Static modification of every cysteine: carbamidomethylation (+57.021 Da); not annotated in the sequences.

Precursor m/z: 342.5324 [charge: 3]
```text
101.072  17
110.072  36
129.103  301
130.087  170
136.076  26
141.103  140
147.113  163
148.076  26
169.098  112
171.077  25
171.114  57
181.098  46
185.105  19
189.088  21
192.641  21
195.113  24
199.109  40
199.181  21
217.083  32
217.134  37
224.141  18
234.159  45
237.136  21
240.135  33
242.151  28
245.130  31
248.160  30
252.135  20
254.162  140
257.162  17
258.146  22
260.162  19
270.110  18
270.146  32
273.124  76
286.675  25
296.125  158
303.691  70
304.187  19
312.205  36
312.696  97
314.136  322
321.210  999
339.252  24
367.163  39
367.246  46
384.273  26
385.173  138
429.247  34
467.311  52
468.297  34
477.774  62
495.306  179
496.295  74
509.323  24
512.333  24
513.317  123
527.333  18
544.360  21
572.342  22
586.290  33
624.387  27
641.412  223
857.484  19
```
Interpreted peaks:
101.072	imm Q
129.103	y1-H2O
130.087	y1-NH3
141.103	a2
147.113	y1
169.098	b2
171.114	int(PT-CO)
181.098	int(PT-H2O)
189.088	int(TD-CO)
199.109	int(PT)
217.083	int(TD)
242.151	a3
252.135	b3-H2O
254.162	int(PR)
257.162	y2-H2O
258.146	y2-NH3
270.146	b3
296.125	int(PTD-H2O)
312.696	y5-NH3(2+)
314.136	int(PTD)
321.210	y5(2+)
367.163	b4-H2O
367.246	int(PRL)
385.173	b4
429.247	y7(2+)
477.774	y8(2+)
495.306	int(PRLQ)
527.333	y4-NH3
544.360	y4
624.387	y5-NH3
641.412	y5
857.484	y7
Best hit: APTDPRLQK
Match probability: 99%
Formula: C44H76N14O14; Monoisotopic mass: 1024.5665 Da; Precursor mass error: +8.6 ppm; Cleavages seen: 6 of 8; Species: Homo sapiens; Order not shown by the fragments: R6-Q8

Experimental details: The origin of the sample is Homo sapiens. Conditions of this sample: method: Q Exactive, LC-MS/MS. Peptides were produced with trypsin as the protease. Fragmentation by HCD.